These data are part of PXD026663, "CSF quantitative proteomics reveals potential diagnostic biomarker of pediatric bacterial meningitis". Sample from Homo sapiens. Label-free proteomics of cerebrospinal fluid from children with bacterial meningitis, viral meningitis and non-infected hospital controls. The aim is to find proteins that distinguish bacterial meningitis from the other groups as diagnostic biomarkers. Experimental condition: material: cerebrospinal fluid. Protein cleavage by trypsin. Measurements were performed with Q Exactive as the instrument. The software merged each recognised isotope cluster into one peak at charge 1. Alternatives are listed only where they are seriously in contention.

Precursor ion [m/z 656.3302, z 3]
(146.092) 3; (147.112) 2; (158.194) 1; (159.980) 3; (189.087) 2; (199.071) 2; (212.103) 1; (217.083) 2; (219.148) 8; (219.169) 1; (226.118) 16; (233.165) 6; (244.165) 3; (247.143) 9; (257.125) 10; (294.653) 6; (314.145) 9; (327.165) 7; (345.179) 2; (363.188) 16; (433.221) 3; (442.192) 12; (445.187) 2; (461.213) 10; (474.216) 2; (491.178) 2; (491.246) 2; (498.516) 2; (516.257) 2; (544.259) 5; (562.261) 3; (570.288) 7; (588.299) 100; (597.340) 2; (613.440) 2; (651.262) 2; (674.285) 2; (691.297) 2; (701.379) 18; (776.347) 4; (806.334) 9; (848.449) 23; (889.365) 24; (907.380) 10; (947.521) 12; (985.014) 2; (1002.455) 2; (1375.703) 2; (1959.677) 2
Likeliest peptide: [Carbamidomethyl]-AQGFTEDTIVFLPQTDK
Confidence: more likely than not
Peak assignments: 588.299 is y5, 889.365 is b8-H2O, 848.449 is y7, 701.379 is y6, 363.188 is y3, 226.118 is internal PQ, 947.521 is y8, 442.192 is internal PQTD, 257.125 is b2, 907.380 is b8, 461.213 is b4, 314.145 is b3, 806.334 is b7, 247.143 is internal VF, 219.148 is internal VF-CO, 327.165 is internal PQT, 570.288 is y5-H2O, 294.653 is y5++, 433.221 is a4, 562.261 is b5, 491.246 is y4, 691.297 is b6, 474.216 is y4-NH3, 345.179 is y3-H2O, 199.071 is internal DT-H2O, 1002.455 is b9-H2O, 147.112 is y1, 217.083 is internal DT, 674.285 is b6-NH3, 189.087 is internal DT-CO